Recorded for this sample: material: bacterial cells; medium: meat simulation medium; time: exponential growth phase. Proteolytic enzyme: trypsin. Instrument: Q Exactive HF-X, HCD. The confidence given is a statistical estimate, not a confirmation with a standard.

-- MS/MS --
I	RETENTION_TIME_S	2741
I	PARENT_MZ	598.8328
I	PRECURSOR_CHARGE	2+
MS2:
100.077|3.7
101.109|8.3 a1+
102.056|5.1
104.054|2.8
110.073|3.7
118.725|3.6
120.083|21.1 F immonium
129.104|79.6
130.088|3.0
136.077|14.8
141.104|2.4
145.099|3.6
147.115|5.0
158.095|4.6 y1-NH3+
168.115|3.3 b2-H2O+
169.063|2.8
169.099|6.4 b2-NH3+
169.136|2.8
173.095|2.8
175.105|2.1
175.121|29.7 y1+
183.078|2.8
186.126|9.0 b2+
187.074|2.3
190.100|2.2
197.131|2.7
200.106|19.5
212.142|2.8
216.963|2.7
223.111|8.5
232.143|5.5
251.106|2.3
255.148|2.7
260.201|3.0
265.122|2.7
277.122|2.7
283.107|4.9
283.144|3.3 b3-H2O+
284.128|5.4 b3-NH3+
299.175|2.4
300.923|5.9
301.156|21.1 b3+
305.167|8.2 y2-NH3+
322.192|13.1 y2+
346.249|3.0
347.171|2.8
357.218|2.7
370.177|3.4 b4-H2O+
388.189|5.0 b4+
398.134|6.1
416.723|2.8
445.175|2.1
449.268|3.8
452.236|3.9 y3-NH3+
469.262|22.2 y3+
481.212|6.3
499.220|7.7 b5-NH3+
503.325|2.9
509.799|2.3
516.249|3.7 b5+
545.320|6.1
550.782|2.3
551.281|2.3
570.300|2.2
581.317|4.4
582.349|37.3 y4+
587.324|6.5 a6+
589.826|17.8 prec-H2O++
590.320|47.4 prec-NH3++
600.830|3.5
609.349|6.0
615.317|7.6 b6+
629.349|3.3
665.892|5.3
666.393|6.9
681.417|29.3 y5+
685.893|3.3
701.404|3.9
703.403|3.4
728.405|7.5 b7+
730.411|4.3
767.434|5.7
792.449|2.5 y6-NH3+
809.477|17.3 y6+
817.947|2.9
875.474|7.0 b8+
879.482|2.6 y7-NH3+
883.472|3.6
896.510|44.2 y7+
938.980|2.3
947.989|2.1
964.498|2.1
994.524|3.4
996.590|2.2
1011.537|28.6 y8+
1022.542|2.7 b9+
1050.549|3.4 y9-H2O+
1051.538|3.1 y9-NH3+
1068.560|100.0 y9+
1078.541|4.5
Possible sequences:
1) KGDSQVLFFR (prob. 0.99)
Modifications: none | Formula: C55H85N15O15 | Mass error: +13.4 ppm | Share of listed intensity explained: 62% | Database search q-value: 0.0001 | Precursor neutral mass: 1195.651 Da